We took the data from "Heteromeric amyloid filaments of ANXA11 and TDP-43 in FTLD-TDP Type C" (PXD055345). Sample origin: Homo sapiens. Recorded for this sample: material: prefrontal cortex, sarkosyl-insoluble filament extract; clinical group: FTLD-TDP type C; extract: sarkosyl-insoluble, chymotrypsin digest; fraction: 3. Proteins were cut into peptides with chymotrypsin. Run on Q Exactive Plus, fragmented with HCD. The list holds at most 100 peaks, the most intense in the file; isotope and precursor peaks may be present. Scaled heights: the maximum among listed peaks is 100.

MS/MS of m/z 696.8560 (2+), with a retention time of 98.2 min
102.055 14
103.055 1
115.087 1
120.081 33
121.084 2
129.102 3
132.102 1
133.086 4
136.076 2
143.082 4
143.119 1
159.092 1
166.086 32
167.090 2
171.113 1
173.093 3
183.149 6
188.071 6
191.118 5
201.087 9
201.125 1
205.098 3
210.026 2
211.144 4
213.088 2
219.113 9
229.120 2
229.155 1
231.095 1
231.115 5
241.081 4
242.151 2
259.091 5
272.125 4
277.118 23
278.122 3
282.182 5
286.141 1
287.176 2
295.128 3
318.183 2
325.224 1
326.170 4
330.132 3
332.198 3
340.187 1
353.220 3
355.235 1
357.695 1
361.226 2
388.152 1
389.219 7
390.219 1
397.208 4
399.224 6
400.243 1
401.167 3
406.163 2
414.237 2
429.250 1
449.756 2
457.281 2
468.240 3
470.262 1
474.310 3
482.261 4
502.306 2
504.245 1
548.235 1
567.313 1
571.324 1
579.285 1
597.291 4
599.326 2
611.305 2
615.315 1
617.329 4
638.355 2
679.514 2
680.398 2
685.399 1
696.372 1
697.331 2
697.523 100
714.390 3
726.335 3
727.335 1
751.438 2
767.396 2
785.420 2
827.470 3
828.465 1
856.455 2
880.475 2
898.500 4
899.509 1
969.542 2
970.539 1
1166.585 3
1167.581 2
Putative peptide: FALGIDPIAAEEF - 0.99
Modified residues: none; Chemical formula: C66H97N13O20; Theoretical neutral mass: 1391.6973 Da; Precursor error: +0.1 ppm; Bonds covered: 11 of 12; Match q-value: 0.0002; Source protein: NAD-capped RNA hydrolase NUDT12 (NUDT12, Q9BQG2); Residues: 228-240; Neutral mass: 1391.697 Da; Residues the ladder does not order: F1-A2
Annotated peaks: 102.055 immonium E; 115.087 int. AA-CO; 120.081 immonium F; 121.084 immonium F M+1; 143.082 int. AA; 143.119 int. LG-CO; 166.086 y1+; 167.090 y1+ M+1; 171.113 int. LG; 173.093 int. AE-CO; 183.149 int. PI-CO; 191.118 a2+; 201.087 int. AE; 201.125 int. ID-CO; 211.144 int. PI; 213.088 int. DP; 219.113 b2+; 229.120 int. ID; 241.081 int. EE-H2O; 242.151 int. ALG; 259.091 int. EE; 272.125 int. AAE; 277.118 y2-H2O+; 278.122 y2-H2O+ M+1; 282.182 int. PIA; 286.141 int. GID; 295.128 y2+; 326.170 int. IDP; 330.132 int. AEE; 332.198 b3+; 353.220 int. PIAA; 355.235 int. ALGI; 361.226 a4+; 389.219 b4+; 390.219 b4+ M+1; 397.208 int. DPIA; 399.224 int. LGID; 401.167 int. AAEE; 406.163 y3-H2O+; 474.310 a5+; 482.261 int. PIAAE; 502.306 b5+; 548.235 y5-H2O+; 599.326 b6-H2O+; 611.305 int. PIAAEE; 617.329 b6+; 714.390 b7+; 827.470 b8+; 898.500 b9+; 899.509 b9+ M+1; 969.542 b10+; 970.539 b10+ M+1